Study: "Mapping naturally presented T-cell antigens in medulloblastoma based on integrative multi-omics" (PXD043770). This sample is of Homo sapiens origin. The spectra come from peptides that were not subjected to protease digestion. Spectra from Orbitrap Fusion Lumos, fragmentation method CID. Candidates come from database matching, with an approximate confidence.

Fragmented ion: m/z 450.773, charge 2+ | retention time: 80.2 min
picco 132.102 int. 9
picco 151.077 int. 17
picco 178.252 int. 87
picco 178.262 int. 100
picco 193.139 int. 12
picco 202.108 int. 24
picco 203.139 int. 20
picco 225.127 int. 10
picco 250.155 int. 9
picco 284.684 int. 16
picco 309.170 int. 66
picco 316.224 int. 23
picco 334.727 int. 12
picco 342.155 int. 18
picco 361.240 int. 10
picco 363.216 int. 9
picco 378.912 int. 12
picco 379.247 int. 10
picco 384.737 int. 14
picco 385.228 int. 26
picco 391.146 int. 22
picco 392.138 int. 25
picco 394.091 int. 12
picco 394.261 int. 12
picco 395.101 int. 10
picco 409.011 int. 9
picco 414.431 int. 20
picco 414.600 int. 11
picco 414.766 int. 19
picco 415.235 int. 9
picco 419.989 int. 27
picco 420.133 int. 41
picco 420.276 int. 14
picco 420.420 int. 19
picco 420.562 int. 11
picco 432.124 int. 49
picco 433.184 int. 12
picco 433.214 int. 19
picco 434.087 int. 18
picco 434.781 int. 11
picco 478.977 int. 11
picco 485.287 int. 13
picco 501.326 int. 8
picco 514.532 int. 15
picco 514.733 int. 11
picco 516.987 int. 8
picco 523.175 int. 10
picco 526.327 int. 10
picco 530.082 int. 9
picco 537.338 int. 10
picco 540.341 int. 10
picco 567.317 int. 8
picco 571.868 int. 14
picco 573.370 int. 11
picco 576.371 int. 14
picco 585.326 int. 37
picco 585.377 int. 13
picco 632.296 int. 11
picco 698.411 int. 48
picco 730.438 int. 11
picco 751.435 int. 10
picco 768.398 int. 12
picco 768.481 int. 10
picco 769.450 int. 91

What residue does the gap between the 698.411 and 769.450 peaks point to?
The spacing of 71.039 matches alanine (A), whose residue mass is 71.037.

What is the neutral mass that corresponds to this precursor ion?
The m/z less the proton mass (1.00728), all multiplied by 2, is 899.531 Da.

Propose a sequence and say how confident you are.
#1 AVVDSILAI (95%)

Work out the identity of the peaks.
132.102 = y1 | 203.139 = y2 | 316.224 = y3 | 567.317 = b6-H2O | 585.326 = b6 | 698.411 = b7 | 730.438 = y7 | 751.435 = b8-H2O | 769.450 = b8

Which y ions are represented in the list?
y1, y2, y3 and y7.

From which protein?
T-complex protein 1 subunit zeta (CCT6A, P40227), residues 171 to 179.

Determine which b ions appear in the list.
b6, b7 and b8.